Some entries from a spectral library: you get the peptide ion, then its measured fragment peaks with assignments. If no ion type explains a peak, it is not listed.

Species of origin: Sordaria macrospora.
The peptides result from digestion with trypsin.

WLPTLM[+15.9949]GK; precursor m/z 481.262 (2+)
74.060,0.07 = Imm-T;84.081,0.06 = Imm-K-17
86.097,0.11 = Imm-L/I;129.102,0.08 = y1-18
130.086,0.03 = y1-17;147.112,0.04 = y1
159.091,0.18 = Imm-W;171.113,0.04 = int PT-28
181.097,0.02 = int PT-18;199.108,0.03 = int PT
204.133,0.02 = y2;261.127,0.02 = int LM[+15.9949]
272.175,1.00 = a2;287.171,0.06 = y3-64
294.181,0.02 = int LPT-18;299.680,0.04 = y6-64^2+
300.170,0.12 = b2;312.190,0.04 = int LPT
331.680,0.18 = y6^2+;351.169,0.11 = y3
400.255,0.05 = y4-64;459.226,0.06 = int PTLM[+15.9949]
464.254,0.12 = y4;501.306,0.06 = y5-64
516.247,0.01 = int PTLM[+15.9949]G;547.291,0.02 = y5-18
565.300,0.14 = y5;598.354,0.60 = y6-64
644.345,0.05 = y6-18;662.352,0.73 = y6
711.433,0.03 = y7-64;775.436,0.02 = y7
Estimated confidence: 99%

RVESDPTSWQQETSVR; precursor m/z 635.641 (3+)
159.092,0.71 = Imm-W;175.118,0.15 = y1
246.122,0.06 = int SW-28;274.118,0.06 = int SW
274.187,0.03 = y2;315.144,0.03 = int WQ
351.180,0.05 = y6-18^2+;361.221,0.11 = y3
385.217,0.05 = b3;462.266,0.29 = y4
587.279,1.00 = b5;591.308,0.36 = y5
684.331,0.03 = b6;701.354,0.05 = y6-18
702.346,0.12 = y6-17;719.367,0.71 = y6
757.382,0.04 = a7;767.369,0.11 = b7-18
785.384,0.24 = b7;830.401,0.28 = y7-17
844.412,0.09 = a8;847.424,0.45 = y7
854.399,0.43 = b8-18;872.409,0.47 = b8
1033.504,0.10 = y8;1058.484,0.12 = b9
1120.527,0.13 = y9;1186.537,0.04 = b10
Estimated confidence: 99%

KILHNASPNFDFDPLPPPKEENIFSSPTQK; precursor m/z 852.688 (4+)
258.145,0.01 = y2-17;263.103,0.02 = int FD
275.171,0.01 = y2;326.172,0.01 = int DPL
473.274,0.06 = y4;474.197,0.05 = int PNFD
492.329,0.04 = b4;560.308,0.03 = y5
647.337,0.07 = y6;677.413,0.03 = b6
736.290,0.05 = int PNFDFD;746.423,0.02 = b7-18
753.384,0.01 = b20^3+;764.445,0.10 = b7
792.393,0.03 = y14-18^2+;794.401,0.11 = y7
841.430,0.03 = y15-17^2+;906.482,0.04 = y16^2+
975.540,0.09 = b9;1021.523,0.01 = y9
1122.605,0.05 = b10;1220.592,0.03 = b11-17
1237.640,0.14 = b11;1279.597,0.02 = y11
1384.681,0.01 = b12;1385.684,0.01 = b12 isotope
1482.707,0.05 = b13-17;1499.732,0.17 = b13
1504.770,0.11 = y13;1596.773,0.03 = b14
1601.798,0.27 = y14;1680.849,0.04 = y15-18
1698.868,1.00 = y15;1909.009,0.22 = y17
2024.029,0.04 = y18;2286.098,0.02 = y20
Estimated confidence: 99%

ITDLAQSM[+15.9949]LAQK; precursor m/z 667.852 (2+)
101.069,0.11 = Imm-Q;129.102,0.49 = y1-18
130.087,0.25 = y1-17;147.113,0.42 = y1
185.129,0.08 = int LA;187.144,0.50 = a2
189.087,0.08 = int TD-28;197.129,0.12 = b2-18
200.104,0.06 = int AQ;201.123,0.25 = int DL-28
215.139,0.49 = b2;217.082,0.08 = int TD
229.117,0.14 = int DL;257.161,0.12 = y2-18
258.145,0.10 = y2-17;275.171,0.12 = y2
300.156,0.07 = int DLA;312.155,0.49 = b3-18
330.166,0.93 = b3;346.208,0.18 = y3
401.205,0.27 = int TDLA;415.254,0.18 = a4
443.250,0.09 = b4;459.294,0.16 = y4
514.285,0.06 = b5;606.327,0.08 = y5
693.360,0.64 = y6;757.420,0.18 = y7-64
803.400,0.12 = y7-18;804.391,0.23 = y7-17
821.422,0.49 = y7;828.461,0.44 = y8-64
892.456,1.00 = y8;941.545,0.11 = y9-64
1005.538,0.23 = y9;1056.567,0.35 = y10-64
1120.569,0.43 = y10;1157.611,0.13 = y11-64
1221.604,0.13 = y11
Estimated confidence: 99%

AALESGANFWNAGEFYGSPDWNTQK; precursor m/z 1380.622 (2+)
243.133,0.05 = int LE;256.165,0.07 = b3
258.144,0.05 = y2-17;376.219,0.14 = y3
385.208,0.06 = b4;472.244,0.04 = b5
473.235,0.04 = y4-17;490.261,0.23 = y4
513.207,0.06 = int PDWN;529.264,0.04 = b6
582.288,0.04 = b7-18;600.303,0.06 = b7
659.308,0.04 = y5-17;676.340,0.43 = y5
697.311,0.07 = b8-17;714.343,0.07 = b8
742.313,0.05 = int PDWNTQ;791.374,0.04 = y6
843.403,0.05 = b9-18;844.388,0.07 = b9-17
848.365,0.04 = y15-18^2+;861.409,0.25 = b9
870.397,0.07 = y7-18;888.418,1.00 = y7
975.453,0.26 = y8;1030.463,0.04 = b10-17
1032.474,0.71 = y9;1047.484,0.09 = b10
1144.497,0.06 = b11-17;1178.504,0.05 = y10-17
1195.536,0.43 = y10;1215.534,0.10 = b12-17
1232.557,0.09 = b12;1342.602,0.37 = y11
1471.654,0.11 = y12;1510.637,0.07 = y13-18
1528.670,0.50 = y13;1599.700,0.28 = y14
1696.734,0.06 = y15-17;1713.754,0.16 = y15
1714.747,0.28 = y15 isotope;1899.832,0.23 = y16
2046.879,0.09 = y17;2160.930,0.07 = y18
Estimated confidence: 99%